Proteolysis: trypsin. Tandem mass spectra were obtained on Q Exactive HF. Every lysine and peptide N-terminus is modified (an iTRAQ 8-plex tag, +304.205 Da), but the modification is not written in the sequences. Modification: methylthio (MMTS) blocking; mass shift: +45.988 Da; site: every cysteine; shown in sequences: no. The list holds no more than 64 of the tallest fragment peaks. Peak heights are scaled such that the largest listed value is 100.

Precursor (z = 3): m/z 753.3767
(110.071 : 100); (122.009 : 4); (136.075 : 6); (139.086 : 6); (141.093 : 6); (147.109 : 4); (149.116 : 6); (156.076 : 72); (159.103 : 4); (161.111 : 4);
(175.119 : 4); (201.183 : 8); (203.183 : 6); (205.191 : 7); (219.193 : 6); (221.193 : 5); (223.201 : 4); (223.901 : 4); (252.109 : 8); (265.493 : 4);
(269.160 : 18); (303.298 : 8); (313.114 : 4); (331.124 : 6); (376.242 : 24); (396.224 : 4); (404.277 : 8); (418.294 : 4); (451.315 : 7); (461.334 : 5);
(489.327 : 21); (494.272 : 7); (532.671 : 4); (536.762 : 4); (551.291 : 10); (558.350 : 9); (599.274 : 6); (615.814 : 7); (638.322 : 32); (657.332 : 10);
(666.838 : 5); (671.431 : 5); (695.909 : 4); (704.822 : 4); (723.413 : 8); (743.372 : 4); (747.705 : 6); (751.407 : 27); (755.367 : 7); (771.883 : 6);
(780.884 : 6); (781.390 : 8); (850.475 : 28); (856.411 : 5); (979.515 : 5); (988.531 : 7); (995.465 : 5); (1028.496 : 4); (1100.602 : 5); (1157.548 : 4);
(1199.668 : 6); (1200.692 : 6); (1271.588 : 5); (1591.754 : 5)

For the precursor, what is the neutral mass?
Result 2257.108 Da; calc: (m/z − 1.00728) × 3.

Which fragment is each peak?
156.08 → y_1 +H
269.16 → y_2 +L
599.27 → y_5 +TND
755.37 → y_7 +GV
856.41 → y_8 +T
1028.50 → y_10 +TA
1157.55 → y_11 +E
1271.59 → y_12 +N
704.82 → y_13 2+ +H
376.24 → b_1 +A
489.33 → b_2 +I
638.32 → b_3 +C
751.41 → b_4 +I
850.48 → b_5 +V
494.27 → b_6 2+ +H
551.29 → b_7 2+ +N
615.81 → b_8 2+ +E
780.88 → b_12 2+
995.47 → b_16 2+
657.33 → b_9-H2O 2+
743.37 → b_11-H2O 2+
771.88 → b_12-H2O 2+
461.33 → a_2
723.41 → a_4
747.71 → prec-NH3 3+
252.11 → int. HN
313.11 → int. TND-H2O
331.12 → int. TND
110.07 → imm H
781.39 → b_12 2+ iso1

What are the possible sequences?
AICIVHNETATGVTNDLH 99%

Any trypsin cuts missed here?
None present.